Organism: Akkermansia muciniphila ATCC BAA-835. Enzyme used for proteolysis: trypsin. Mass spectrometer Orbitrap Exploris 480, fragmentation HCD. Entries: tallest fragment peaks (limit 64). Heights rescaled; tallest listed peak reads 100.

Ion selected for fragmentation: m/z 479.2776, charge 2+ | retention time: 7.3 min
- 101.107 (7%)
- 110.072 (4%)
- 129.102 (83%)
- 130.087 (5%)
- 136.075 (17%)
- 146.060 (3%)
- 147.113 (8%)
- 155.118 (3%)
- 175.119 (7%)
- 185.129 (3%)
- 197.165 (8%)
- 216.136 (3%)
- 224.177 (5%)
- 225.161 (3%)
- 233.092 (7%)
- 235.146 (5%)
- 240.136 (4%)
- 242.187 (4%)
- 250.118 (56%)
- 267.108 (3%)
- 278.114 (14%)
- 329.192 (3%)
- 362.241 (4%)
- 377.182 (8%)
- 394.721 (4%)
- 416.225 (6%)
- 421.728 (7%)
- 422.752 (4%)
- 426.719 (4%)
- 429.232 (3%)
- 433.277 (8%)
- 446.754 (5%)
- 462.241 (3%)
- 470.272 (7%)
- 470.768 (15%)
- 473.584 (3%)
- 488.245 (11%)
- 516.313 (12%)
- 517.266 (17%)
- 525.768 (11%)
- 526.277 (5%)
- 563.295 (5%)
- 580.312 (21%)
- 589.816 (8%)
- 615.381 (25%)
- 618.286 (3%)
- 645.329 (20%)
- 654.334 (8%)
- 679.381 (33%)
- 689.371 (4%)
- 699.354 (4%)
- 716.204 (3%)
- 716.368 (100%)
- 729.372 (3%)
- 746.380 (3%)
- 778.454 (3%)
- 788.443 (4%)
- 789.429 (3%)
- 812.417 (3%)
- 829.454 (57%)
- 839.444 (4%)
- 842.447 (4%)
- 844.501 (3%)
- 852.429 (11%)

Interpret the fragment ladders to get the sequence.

A precursor at m/z 479.2776 with charge 2+ means a neutral mass of 956.541 Da.

From a start of water plus a proton (19.018), the y ions read from the C-terminal end:
y1 175.119: +156.101 = R
y3 329.192: +154.073 = a gap consistent with G + P
y4 416.225: +87.033 = S
y5 517.266: +101.041 = T
y6 645.329: +128.063 = Q
y7 716.368: +71.039 = A
y8 829.454: +113.086 = L/I
Step from the final y ion to the whole peptide (MH+): 128.09 = K

Partial sequence: KLAQTS[154.073]R. Each L may be isoleucine.

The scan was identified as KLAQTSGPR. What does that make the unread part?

The gap of 154.073 is GP, calculated 154.074.
The peptide's calculated mass is 956.540 Da.

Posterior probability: 0.99
Marked peaks: a1 at 101.107, y1 at 175.119, b2-H2O at 224.177, b2-NH3 at 225.161, b2 at 242.187, y3 at 329.192, y4 at 416.225, prec-H2O^2 at 470.272, prec-NH3^2 at 470.768, y5 at 517.266, y6 at 645.329, y7 at 716.368, y8-NH3 at 812.417, y8 at 829.454